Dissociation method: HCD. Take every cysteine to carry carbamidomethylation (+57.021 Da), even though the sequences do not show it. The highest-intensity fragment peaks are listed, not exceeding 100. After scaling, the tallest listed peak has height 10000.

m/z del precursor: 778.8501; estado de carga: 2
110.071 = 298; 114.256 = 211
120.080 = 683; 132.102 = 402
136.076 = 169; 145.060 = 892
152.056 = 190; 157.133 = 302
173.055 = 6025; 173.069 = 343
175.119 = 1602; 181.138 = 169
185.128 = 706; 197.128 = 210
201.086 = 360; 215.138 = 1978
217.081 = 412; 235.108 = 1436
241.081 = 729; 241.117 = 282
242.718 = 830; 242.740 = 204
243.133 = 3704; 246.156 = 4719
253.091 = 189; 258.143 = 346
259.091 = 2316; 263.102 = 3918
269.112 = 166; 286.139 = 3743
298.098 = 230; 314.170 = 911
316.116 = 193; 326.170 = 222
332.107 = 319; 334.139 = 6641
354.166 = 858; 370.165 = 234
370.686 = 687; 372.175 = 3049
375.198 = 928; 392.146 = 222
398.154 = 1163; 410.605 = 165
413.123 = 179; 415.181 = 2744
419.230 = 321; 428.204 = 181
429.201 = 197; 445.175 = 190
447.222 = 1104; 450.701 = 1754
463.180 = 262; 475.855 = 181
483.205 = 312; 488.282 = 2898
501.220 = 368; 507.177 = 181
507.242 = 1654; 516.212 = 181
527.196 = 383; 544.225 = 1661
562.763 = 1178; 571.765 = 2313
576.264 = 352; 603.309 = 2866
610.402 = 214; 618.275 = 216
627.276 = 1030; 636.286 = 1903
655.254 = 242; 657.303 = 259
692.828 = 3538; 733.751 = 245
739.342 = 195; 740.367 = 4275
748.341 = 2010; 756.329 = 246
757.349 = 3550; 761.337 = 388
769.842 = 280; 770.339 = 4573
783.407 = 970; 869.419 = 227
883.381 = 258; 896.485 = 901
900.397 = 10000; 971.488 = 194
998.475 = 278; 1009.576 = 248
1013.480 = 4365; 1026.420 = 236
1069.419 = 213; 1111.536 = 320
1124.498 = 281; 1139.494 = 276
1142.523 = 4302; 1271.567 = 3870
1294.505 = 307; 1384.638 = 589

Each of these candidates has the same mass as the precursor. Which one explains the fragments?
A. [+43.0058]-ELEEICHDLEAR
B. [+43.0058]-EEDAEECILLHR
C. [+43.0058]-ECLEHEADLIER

A, which is [+43.0058]-ELEEICHDLEAR.

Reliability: 99%
Identified fragments:
110.071: immonium H
145.060: a(1)
173.055: b(1)
175.119: y(1)
201.086: internal-EA
215.138: internal-LE-CO
241.081: internal-EE-H2O
243.133: internal-LE
246.156: y(2)
253.091: internal-HD
258.143: a(2)
259.091: internal-EE
286.139: b(2)
298.098: internal-CH
314.170: internal-LEA
354.166: internal-LEE-H2O
370.686: y(6)++
372.175: internal-LEE
375.198: y(3)
413.123: internal-CHD
415.181: b(3)
450.701: y(7)++
488.282: y(4)
507.242: y(8)++
544.225: b(4)
562.763: y(9)-H2O++
571.765: y(9)++
603.309: y(5)
627.276: y(10)-H2O++
636.286: y(10)++
657.303: b(5)
692.828: y(11)++
740.367: y(6)
769.842: precursor-H2O++
770.339: precursor-NH3++
900.397: y(7)
1013.480: y(8)
1069.419: b(8)
1142.523: y(9)
1271.567: y(10)
1384.638: y(11)